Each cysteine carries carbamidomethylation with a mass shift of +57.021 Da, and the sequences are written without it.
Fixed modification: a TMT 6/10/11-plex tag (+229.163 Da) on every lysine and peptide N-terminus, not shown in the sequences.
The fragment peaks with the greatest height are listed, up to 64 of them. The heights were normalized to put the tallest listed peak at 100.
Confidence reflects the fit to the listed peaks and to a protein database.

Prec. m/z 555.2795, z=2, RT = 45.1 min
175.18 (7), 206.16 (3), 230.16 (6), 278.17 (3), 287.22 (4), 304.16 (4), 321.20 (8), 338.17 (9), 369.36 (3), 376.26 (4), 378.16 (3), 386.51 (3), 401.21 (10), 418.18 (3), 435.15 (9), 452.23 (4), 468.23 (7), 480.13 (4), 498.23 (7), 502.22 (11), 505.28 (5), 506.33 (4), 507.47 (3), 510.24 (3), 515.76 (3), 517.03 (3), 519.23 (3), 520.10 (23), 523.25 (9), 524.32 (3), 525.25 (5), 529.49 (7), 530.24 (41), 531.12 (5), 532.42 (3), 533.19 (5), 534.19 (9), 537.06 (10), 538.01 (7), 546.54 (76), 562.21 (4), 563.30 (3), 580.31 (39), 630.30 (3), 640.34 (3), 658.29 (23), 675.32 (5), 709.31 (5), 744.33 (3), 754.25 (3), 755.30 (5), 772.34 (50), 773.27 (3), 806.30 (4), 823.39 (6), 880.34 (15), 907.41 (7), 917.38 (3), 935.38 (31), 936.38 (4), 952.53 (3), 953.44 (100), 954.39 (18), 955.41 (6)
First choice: GNEQNYR (99%)
Modified residues: only the fixed ones
Formula: C43[13C]4H73N14[15N]O16
Monoisotopic mass: 1108.5464 Da
Matched intensity: 55%
Backbone bonds with an ion: 6 of 6
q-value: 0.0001
Observed mass: 1108.544 Da
Order taken from the database: none
Annotation:
- y1, 175.18
- b1, 287.22
- y2-NH3, 321.20
- y2, 338.17
- b2, 401.21
- y3-NH3, 435.15
- y3, 452.23
- a3, 502.22
- b3, 530.24
- b3 iso1, 531.12
- prec-H2O++, 546.54
- y4-H2O, 562.21
- y4, 580.31
- a4, 630.30
- b4-H2O, 640.34
- b4, 658.29
- y5, 709.31
- a5, 744.33
- b5-NH3, 755.30
- b5, 772.34
- b5 iso1, 773.27
- y6-NH3, 806.30
- y6, 823.39
- a6, 907.41
- b6-H2O, 917.38
- b6, 935.38
- b6 iso1, 936.38

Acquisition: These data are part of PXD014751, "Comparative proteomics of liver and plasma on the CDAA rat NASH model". The specimen is from Rattus norvegicus. The digestion used trypsin. Tandem mass spectra were obtained on Orbitrap Fusion Lumos by means of CID fragmentation. The fragment scans are low resolution (about ±0.5 m/z).